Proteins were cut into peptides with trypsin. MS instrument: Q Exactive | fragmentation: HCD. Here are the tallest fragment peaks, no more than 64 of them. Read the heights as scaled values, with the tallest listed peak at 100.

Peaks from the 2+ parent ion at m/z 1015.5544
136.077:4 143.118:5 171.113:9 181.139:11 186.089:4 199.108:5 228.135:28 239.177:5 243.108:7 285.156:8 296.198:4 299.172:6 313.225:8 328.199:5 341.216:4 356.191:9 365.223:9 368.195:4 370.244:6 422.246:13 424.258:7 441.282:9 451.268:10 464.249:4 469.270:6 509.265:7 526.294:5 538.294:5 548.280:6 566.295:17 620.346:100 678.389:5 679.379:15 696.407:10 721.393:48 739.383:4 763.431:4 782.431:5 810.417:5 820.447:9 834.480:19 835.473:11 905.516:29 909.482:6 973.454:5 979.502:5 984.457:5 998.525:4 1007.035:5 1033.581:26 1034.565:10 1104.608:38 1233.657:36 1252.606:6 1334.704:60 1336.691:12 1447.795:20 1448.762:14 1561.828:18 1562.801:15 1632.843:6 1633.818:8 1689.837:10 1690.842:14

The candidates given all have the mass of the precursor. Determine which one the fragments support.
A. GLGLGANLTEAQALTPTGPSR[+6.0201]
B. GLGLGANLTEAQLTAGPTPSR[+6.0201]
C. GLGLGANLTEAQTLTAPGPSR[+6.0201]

A, sequence GLGLGANLTEAQALTPTGPSR[+6.0201]. Count of matched b and y ions: 19 for A, 16 for B and 16 for C.

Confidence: 99%
Peak labels:
620.346: y6
1334.704: y13
721.393: y7
1104.608: y11
1233.657: y12
905.516: y9
228.135: b3
1033.581: y10
1447.795: y14
834.480: y8
1561.828: y15
566.295: b7-17
679.379: b8-17
422.246: y4
181.139: y1
451.268: b6-18
696.407: b8
365.223: y3
441.282: a6
356.191: internal LGAN
171.113: b2
313.225: a4
243.108: internal GAN
299.172: internal ANL
1632.843: y16
909.482: b10-17
469.270: b6
678.389: b8-18
143.118: a2
1007.035: precursor-17^2
199.108: internal TP
186.089: internal AN
341.216: b4